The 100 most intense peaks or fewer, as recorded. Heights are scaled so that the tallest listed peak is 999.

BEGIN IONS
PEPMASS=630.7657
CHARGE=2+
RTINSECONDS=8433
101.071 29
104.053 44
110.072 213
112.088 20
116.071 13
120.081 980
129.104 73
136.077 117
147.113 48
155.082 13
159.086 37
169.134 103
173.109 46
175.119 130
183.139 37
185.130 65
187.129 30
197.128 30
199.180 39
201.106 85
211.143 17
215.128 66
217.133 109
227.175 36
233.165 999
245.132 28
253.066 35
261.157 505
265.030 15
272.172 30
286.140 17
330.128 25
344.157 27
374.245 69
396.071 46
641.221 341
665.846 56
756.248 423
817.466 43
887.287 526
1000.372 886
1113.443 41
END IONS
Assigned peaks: imm. M (104.053) | imm. R-17 (112.088) | imm. F (120.081) | y1 (175.119) | int. IL-28 (199.180) | int. IL (227.175) | a2 (233.165) | int. LM (245.132) | b2 (261.157) | int. DC[Methylthio] (265.030) | y3-17 (344.157) | b3 (374.245) | int. MDC[Methylthio] (396.071) | y5 (641.221) | y6 (756.248) | y7 (887.287) | y8 (1000.372)
Leading candidate: FILMDC[Methylthio]MEGR [secure]
Modified residues: methylthio (MMTS) blocking on C6
Chemical formula: C52H85N13O15S4
Error: -0.2 ppm
Explained intensity: 79%
Bonds covered: 5 of 9
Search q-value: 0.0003
Species: Gallus gallus
Precursor neutral mass: 1259.517 Da
Order not shown by the fragments: F1-I2, C6-G9

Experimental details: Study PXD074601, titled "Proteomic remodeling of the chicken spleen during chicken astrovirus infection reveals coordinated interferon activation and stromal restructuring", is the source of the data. Derived from Gallus gallus. Experimental condition: strain: specific-pathogen-free White Leghorn; material: spleen; time: 4 days post-infection. The proteins had been digested by trypsin. Instrument | Q Exactive.